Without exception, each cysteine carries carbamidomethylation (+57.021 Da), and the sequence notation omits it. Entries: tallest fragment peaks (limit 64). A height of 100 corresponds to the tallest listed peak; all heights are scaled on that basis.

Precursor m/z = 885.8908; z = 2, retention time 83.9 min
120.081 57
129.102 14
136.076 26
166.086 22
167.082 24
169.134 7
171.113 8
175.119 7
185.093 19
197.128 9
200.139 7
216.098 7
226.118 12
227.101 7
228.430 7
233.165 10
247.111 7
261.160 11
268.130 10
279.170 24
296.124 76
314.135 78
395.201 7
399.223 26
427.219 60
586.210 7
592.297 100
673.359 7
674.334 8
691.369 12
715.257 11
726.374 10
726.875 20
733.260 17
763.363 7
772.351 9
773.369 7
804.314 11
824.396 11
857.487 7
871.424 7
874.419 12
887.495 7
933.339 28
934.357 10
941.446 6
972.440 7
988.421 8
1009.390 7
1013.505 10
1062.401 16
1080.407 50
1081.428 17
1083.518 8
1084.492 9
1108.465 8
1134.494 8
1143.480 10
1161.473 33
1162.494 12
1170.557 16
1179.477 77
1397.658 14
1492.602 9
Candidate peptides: {"AGSSGDEEAEFVPSEIF": "99%"}
PTMs: none; Precursor mass error: +2.2 ppm; Intensity explained: 66%; Bond coverage: 8 of 16; Observed mass: 1769.767 Da
What each peak is: y1 = 166.086, y2 = 279.170, y5 = 592.297, y6 = 691.369, b3 = 216.098, b8 = 733.260, b9 = 804.314, b10 = 933.339, b11 = 1080.407, b12 = 1179.477, b15 = 1492.602, y2-18 = 261.160, y6-18 = 673.359, b7-18 = 586.210, b8-18 = 715.257, b11-18 = 1062.401, b12-18 = 1161.473, int PS-18 = 167.082, int VP-28 = 169.134, int PS = 185.093, int VP = 197.128, int PSE-18 = 296.124, int PSE = 314.135, int PSEI = 427.219, imm(F) = 120.081

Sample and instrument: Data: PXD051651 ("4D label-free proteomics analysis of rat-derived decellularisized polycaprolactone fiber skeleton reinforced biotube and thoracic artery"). organism=Rattus norvegicus. Proteins were digested with trypsin. Fragmentation by HCD; spectra measured on Orbitrap Fusion.